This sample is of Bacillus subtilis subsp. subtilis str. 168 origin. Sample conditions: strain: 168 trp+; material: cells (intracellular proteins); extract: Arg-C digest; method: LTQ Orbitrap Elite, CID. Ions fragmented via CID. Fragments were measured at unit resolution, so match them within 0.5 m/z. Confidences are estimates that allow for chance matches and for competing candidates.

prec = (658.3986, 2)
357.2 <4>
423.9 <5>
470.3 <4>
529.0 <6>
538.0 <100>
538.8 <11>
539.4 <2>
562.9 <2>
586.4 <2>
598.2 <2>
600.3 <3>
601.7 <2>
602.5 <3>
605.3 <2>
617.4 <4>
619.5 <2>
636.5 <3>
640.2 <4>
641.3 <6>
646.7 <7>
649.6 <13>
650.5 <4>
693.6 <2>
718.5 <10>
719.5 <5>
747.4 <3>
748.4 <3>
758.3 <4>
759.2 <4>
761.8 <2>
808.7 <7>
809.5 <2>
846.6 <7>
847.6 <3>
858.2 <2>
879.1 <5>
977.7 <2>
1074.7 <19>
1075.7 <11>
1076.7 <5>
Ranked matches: {"LKPMKTFPVVR": 0.99}
Mods: none | Calculated monoisotopic mass: 1314.7846 Da | Precursor error: -1.5 ppm | Matched intensity: 58% | Bond coverage: 4 of 10 | Protein: Succinate dehydrogenase iron-sulfur subunit (sdhB, P08066) | Organism: Bacillus subtilis
Assignments: y9++ = 538.0; y5 = 617.4; prec-H2O++ = 649.6; y6 = 718.5; y6 isotope = 719.5; y8 = 977.7; y9 = 1074.7; y9 isotope = 1075.7